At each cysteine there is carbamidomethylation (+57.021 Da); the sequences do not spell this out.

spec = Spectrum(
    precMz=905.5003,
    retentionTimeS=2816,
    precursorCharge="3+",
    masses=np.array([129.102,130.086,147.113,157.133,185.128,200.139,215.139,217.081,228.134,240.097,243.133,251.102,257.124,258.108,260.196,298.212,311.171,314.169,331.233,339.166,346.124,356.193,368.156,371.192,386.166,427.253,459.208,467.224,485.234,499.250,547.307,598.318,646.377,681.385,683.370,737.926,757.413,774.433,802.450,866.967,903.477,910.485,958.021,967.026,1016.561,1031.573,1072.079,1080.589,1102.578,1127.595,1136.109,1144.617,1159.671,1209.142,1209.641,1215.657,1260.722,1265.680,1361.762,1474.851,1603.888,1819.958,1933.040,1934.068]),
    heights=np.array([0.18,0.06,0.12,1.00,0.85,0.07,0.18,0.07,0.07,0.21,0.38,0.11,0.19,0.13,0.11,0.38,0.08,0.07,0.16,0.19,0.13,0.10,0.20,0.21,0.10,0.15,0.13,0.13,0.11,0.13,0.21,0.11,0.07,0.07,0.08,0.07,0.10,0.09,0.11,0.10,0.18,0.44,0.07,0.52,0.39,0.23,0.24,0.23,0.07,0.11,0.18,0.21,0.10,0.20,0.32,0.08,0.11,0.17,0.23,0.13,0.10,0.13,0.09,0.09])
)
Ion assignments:
147.113: y1 +K
260.196: y2 +I
331.233: y3 +A
547.307: y5 +SE
646.377: y6 +V
774.433: y7 +Q
903.477: y8 +E
1031.573: y9 +K
1159.671: y10 +K
1260.722: y11 +T
1361.762: y12 +T
681.385: y12^2
1474.851: y13 +L
737.926: y13^2
1603.888: y14 +E
802.450: y14^2
866.967: y15^2 +E
1819.958: y16 +S
910.485: y16^2
1933.040: y17 +L
967.026: y17^2
1016.561: y18^2 +V
1080.589: y19^2 +Q
1144.617: y20^2 +Q
1209.142: y21^2 +E
1265.680: y22^2 +L
185.128: b2 +AI
298.212: b3 +L
427.253: b4 +E
683.370: b6 +QQ
129.102: y1-H2O
130.086: y1-NH3
757.413: y7-NH3
958.021: y17-H2O^2
1072.079: y19-NH3^2
1136.109: y20-NH3^2
157.133: a2
200.139: internal QV-CO
215.139: internal LT
217.081: internal SE
228.134: internal QV
240.097: internal EQ-H2O
243.133: internal LE
257.124: internal QQ
258.108: internal EQ
314.169: internal EAI
346.124: internal SEE
356.193: internal QQV
368.156: internal EQQ-H2O
371.192: internal LEQ
386.166: internal EQQ
459.208: internal LSEE
485.234: internal EQQV
499.250: internal LEQQ
1209.641: y21^2 M+1
Peptide: AILEQQVLSEELTTKKEQVSEAIK, secure, 99%
Modified residues: none
Elemental formula: C118H204N30O42
Mass error: +1.5 ppm
Matched intensity: 92%
Backbone bonds with an ion: 21 of 23
Protein's organism: Homo sapiens
Residues whose order the peaks leave open: A1-I2, S20-E21

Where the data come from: Source organism: Homo sapiens. The sample: clinical group: histologically normal; time: fetal; material: heart; extract: basic reversed-phase peptide fractionation; method: basic reversed-phase fractionation, LTQ Orbitrap Elite; fraction: 02. Protease for the digest: trypsin. The data were collected using HCD fragmentation.